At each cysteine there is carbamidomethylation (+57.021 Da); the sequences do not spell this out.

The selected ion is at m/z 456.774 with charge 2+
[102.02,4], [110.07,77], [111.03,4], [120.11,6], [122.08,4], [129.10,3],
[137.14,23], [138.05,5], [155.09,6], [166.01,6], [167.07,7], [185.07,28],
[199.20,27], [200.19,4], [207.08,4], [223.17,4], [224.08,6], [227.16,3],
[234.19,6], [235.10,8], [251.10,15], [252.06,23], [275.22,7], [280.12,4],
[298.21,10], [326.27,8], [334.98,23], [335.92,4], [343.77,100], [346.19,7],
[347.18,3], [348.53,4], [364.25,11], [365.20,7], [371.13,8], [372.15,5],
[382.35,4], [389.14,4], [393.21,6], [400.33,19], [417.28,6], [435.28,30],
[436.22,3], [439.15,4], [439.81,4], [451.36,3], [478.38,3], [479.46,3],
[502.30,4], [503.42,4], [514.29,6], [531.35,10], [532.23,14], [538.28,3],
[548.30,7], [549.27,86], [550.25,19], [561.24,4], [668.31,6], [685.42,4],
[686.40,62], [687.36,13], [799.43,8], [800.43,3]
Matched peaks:
  185.07 y1 +R(+10)
  298.21 y2 +L
  435.28 y3 +H
  549.27 y4 +N
  686.40 y5 +H
  343.77 y5 2+
  799.43 y6 +L
  400.33 y6 2+
  227.16 b2 +LL
  364.25 b3 +H
  478.38 b4 +N
  167.07 y1-H2O
  417.28 y3-H2O
  532.23 y4-NH3
  346.19 b3-H2O
  199.20 a2
  110.07 immonium H
  436.22 y3 isotope
  550.25 y4 isotope
  687.36 y5 isotope
  800.43 y6 isotope
Sequence: LLHNHLR(+10) (99%)
PTMs: a heavy SILAC label on R7
Elemental formula: C34[13C]6H67N11[15N]4O9
Monoisotopic mass: 911.5329 Da
Share of listed intensity explained: 66%
Bond coverage: 6 of 6
Stretches of unproven order: none

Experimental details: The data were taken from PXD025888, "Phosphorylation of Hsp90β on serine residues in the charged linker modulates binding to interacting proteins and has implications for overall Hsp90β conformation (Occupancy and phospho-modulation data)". The biological material was derived from Homo sapiens. Recorded on Orbitrap Fusion. MS2 resolution: low (0.5 m/z tolerance).